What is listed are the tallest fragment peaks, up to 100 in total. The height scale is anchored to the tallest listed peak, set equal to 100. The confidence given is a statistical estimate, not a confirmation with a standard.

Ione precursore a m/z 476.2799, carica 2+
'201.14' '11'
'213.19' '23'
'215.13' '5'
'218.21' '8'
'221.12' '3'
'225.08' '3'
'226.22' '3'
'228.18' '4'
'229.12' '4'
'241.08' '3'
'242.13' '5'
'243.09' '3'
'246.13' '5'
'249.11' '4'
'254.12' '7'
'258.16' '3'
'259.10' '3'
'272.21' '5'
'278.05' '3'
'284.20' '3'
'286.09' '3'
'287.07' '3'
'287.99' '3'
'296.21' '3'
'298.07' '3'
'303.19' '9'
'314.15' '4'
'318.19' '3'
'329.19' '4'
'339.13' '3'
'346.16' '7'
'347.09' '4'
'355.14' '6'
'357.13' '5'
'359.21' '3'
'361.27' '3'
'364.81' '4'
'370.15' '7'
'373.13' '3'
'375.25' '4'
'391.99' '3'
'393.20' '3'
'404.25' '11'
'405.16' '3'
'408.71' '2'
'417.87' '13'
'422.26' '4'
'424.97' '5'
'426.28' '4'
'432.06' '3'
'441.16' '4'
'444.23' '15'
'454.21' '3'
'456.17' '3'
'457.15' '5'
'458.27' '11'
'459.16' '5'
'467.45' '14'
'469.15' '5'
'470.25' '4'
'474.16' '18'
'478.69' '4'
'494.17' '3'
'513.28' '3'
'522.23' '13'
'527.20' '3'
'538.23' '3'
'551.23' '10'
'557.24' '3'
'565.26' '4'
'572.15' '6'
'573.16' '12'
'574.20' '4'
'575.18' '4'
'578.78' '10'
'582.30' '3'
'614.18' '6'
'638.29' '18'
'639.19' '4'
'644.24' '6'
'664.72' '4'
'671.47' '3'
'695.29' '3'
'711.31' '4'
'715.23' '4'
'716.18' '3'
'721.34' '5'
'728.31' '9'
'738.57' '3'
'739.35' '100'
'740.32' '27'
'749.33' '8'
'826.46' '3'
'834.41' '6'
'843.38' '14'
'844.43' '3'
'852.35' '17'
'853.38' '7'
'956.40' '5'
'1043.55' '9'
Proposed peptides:
- VLTSFTGVK, probability 99%
Mods: none
Chemical formula: C44H74N10O13
Error: +1.6 ppm
Share of listed intensity explained: 42%
Cleavages seen: 7 of 8
Residues whose order the peaks leave open: V8-K9
Peaks accounted for:
- 739.35: y7
- 740.32: y7 13C
- 213.19: b2
- 638.29: y6
- 852.35: y8
- 467.45: precursor-H2O++
- 417.87: y8-H2O++
- 404.25: y4
- 551.23: y5
- 303.19: y3
- 853.38: y8 13C
- 834.41: y8-H2O
- 721.34: y7-H2O
- 246.13: y2
- 639.19: y6 13C
- 228.18: y2-H2O
- 314.15: b3
- 405.16: y4 13C
- 296.21: b3-H2O

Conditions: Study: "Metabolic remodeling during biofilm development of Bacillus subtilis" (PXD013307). Biological source: Bacillus subtilis subsp. subtilis NCIB 3610 = ATCC 6051 = DSM 10. Experimental condition: strain: NCIB 3610; material: pellicle biofilm cells; time: 28 h. Proteolytic enzyme: trypsin. The experiment used HCD for fragmentation. Fragment m/z values are accurate only to about 0.5.